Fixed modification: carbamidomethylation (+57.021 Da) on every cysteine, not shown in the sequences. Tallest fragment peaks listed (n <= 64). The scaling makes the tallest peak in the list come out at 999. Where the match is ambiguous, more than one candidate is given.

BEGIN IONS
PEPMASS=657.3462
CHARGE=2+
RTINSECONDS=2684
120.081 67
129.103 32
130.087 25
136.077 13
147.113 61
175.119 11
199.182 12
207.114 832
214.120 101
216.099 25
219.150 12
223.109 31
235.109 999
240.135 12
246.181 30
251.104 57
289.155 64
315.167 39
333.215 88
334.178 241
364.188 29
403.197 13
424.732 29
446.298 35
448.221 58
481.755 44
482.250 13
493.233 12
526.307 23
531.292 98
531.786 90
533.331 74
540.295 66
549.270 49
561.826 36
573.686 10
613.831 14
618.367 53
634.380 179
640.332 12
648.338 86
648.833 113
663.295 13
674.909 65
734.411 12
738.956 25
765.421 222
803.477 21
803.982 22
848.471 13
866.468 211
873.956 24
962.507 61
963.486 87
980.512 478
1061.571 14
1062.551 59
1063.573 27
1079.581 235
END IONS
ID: SFVNTMTSLSVK - 99%
Modifications: none; Molecular formula: C57H96N14O19S; Theoretical neutral mass: 1312.6697 Da; Precursor error: +6.2 ppm; Intensity explained: 89%; Bond coverage: 11 of 11; Taxon: Homo sapiens; Order not shown by the fragments: none
Assigned peaks:
120.081  F immonium
129.103  y1-H2O
130.087  y1-NH3
147.113  y1
207.114  a2
214.120  internal VN
216.099  internal NT
235.109  b2
246.181  y2
315.167  internal VNT
333.215  y3
334.178  b3
424.732  y8-H2O^2+
446.298  y4
448.221  b4
481.755  y9-H2O^2+
482.250  y9-NH3^2+
531.292  y10-H2O^2+
531.786  y10-NH3^2+
533.331  y5
540.295  y10^2+
549.270  b5
613.831  y11^2+
634.380  y6
648.338  precursor-H2O^2+
648.833  precursor-NH3^2+
765.421  y7
866.468  y8
962.507  y9-H2O
963.486  y9-NH3
980.512  y9
1061.571  y10-H2O
1062.551  y10-NH3
1079.581  y10

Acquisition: Sample: Homo sapiens. Fragmentation by HCD.